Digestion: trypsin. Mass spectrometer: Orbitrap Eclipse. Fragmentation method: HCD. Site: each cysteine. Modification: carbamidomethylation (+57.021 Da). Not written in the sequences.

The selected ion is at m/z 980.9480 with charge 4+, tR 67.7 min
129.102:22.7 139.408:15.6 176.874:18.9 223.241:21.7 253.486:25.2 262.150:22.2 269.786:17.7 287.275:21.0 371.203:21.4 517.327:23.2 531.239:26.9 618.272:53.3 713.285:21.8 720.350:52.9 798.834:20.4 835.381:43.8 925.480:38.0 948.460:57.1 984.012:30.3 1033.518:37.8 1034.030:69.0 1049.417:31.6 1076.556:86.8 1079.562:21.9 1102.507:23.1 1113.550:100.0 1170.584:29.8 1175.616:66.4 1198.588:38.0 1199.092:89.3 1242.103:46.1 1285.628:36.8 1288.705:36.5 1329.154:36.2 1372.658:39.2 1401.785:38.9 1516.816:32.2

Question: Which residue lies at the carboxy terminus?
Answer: Arginine, R.

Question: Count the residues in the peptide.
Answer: 35 residues long.

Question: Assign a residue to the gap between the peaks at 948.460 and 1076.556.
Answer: Taking the difference yields 128.096, in agreement with lysine (K), residue mass 128.095.

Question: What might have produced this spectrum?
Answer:
- GNKACSPCSSQSSSSGICTDFWDLLVKLDNMNVSR - 0.99

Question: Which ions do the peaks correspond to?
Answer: y18^2 = 1113.550, y20^2+i = 1199.092, y9 = 1076.556, y10 = 1175.616, y8 = 948.460, b6 = 618.272, y6 = 720.350, y21^2 = 1242.103, y7 = 835.381, y24^2 = 1372.658, y12 = 1401.785, y15^2 = 925.480, y20^2 = 1198.588, y17^2 = 1033.518, y22^2 = 1285.628, y11 = 1288.705, y23^2 = 1329.154, y13 = 1516.816, b10 = 1049.417, b5 = 531.239, y2 = 262.150, b4 = 371.203